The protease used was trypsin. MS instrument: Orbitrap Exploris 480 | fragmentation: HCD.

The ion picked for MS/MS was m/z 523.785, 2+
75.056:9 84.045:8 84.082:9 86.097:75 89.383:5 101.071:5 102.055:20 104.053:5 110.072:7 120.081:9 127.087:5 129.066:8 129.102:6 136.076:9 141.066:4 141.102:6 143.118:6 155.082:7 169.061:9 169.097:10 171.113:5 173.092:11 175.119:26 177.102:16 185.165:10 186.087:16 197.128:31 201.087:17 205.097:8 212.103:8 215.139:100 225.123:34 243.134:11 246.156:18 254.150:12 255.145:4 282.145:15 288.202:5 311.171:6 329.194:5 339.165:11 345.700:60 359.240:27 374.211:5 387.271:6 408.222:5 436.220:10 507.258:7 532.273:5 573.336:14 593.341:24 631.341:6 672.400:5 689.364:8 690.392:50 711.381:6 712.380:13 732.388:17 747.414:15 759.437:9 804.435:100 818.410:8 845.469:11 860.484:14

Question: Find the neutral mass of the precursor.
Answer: It is 1045.555 Da, since (m/z − 1.00728) × 2 gives that value.

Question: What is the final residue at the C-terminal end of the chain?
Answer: R, that is, arginine.

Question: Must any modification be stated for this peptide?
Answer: No modification to report.

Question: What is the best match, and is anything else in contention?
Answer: ELGGPAYLAR
Est. probability: 0.99
Competing matches: none found

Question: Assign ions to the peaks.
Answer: 215.139 = a2; 804.435 = y8; 86.097 = L/I immonium; 345.700 = y6 2+; 690.392 = y6; 225.123 = b2-H2O; 359.240 = y3; 175.119 = y1; 593.341 = y5; 102.055 = a1; 246.156 = y2; 747.414 = y7; 282.145 = b3-H2O; 243.134 = b2; 339.165 = b4-H2O; 436.220 = b5-H2O; 169.097 = internal-PA; 136.076 = Y immonium; 84.045 = E-H2O immonium; 212.103 = internal-GGP; 155.082 = internal-GP; 507.258 = b6-H2O; 141.102 = internal-PA-CO; 143.118 = internal-LG-CO; 127.087 = internal-GP-CO; 374.211 = y7 2+; 171.113 = internal-LG

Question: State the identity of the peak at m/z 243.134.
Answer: Assignment for m/z 243.134: b2, i.e. the first 2 residues (EL), charge 1+.